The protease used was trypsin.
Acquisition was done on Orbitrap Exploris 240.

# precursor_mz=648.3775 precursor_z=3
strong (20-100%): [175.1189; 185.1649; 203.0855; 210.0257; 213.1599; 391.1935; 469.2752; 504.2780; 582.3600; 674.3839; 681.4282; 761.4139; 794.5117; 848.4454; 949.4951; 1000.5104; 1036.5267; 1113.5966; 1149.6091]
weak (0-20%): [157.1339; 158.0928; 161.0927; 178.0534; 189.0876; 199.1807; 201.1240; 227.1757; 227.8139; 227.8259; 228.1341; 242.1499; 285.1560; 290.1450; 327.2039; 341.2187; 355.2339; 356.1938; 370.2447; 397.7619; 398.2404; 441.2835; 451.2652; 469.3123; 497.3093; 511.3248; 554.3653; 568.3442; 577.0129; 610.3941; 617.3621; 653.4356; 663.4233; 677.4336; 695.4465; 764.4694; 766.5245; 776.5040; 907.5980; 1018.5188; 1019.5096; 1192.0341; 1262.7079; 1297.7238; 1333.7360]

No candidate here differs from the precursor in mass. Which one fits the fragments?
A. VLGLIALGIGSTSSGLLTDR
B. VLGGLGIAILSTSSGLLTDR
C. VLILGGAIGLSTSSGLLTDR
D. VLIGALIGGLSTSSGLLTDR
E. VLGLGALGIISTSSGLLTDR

B
The b and y ion matches total 12 for A, 20 for B, 14 for C, 14 for D and 17 for E.

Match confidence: 99%
Peak identities:
185.16,a2
1036.53,y10
674.38,y6
848.45,y8
761.41,y7
175.12,y1
949.50,y9
681.43,b8
504.28,y4
1149.61,y11
391.19,y3
794.51,b9
213.16,b2
617.36,y5
610.39,b7
242.15,internal-GIA
497.31,b6
663.42,b8-H2O
341.22,internal-LGGL
199.18,internal-IL-CO
201.12,internal-LS
1018.52,y10-H2O
1333.74,y13
227.18,internal-IL
355.23,internal-LGIA
653.44,a8
285.16,internal-GGLG
1262.71,y12
158.09,y1-NH3
290.15,y2
327.20,b4
1019.51,y10-NH3
161.09,internal-ST-CO
776.50,b9-H2O
189.09,internal-ST
228.13,internal-LGG
907.60,b10
469.31,a6